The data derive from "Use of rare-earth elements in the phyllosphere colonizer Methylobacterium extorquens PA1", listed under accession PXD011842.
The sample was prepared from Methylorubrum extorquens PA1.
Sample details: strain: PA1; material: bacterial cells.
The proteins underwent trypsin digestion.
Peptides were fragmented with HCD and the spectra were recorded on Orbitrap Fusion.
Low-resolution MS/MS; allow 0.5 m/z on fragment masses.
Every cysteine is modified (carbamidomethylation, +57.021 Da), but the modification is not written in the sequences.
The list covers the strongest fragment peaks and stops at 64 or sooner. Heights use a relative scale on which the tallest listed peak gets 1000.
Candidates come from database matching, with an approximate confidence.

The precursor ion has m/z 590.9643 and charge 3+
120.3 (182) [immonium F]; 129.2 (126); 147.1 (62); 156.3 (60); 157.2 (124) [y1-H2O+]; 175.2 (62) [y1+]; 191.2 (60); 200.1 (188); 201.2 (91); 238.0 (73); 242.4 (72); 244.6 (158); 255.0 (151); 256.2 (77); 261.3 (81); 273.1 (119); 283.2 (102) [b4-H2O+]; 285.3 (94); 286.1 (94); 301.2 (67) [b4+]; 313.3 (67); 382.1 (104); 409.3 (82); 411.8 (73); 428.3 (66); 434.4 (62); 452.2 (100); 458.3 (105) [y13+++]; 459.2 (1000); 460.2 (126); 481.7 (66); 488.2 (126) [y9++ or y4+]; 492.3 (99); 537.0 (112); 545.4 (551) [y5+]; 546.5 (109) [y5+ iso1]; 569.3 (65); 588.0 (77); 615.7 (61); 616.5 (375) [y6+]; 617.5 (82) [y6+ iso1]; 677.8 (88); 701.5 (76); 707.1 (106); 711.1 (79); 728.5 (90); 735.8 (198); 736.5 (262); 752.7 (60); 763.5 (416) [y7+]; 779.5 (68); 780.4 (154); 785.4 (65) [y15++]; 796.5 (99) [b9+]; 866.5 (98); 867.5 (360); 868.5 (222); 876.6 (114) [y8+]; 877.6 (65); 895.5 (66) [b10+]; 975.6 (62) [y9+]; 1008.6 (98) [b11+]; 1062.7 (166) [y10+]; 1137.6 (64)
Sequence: GGSVVGDHSVIFAGPSER (99%)
Mods: none
Calculated mass: 1769.8697 Da
Share of listed intensity explained: 34%
Measured neutral mass: 1769.871 Da